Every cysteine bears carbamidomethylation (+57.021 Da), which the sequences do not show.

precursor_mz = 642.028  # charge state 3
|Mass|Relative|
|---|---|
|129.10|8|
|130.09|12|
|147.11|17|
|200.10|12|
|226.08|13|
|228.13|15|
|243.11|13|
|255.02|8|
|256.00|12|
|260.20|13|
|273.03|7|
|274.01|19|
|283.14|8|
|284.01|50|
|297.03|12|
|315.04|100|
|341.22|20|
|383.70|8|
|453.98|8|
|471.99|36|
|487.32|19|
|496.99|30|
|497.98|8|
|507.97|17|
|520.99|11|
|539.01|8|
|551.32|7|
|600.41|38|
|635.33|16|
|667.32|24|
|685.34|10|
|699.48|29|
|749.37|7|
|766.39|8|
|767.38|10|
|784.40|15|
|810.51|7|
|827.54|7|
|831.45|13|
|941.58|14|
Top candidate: MPANGLTVAQNQVLNLIK (near certain)
Protein: Replication protein A 32 kDa subunit (RPA2, P15927)
Location: 200-217
Order taken from the database: M1-T7, A9-Q10, N15-L16
Assignments:
- 129.10: y(1)-H2O
- 130.09: y(1)-NH3
- 147.11: y(1)
- 243.11: internal ANG
- 260.20: y(2)
- 283.14: internal PAN
- 341.22: internal QVL
- 487.32: y(4)
- 600.41: y(5)
- 667.32: b(7)-H2O
- 685.34: b(7)
- 699.48: y(6)
- 766.39: b(8)-H2O
- 767.38: b(8)-NH3
- 784.40: b(8)
- 810.51: y(7)-NH3
- 827.54: y(7)
- 941.58: y(8)

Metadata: Species: Homo sapiens. The peptide ions were fragmented by HCD.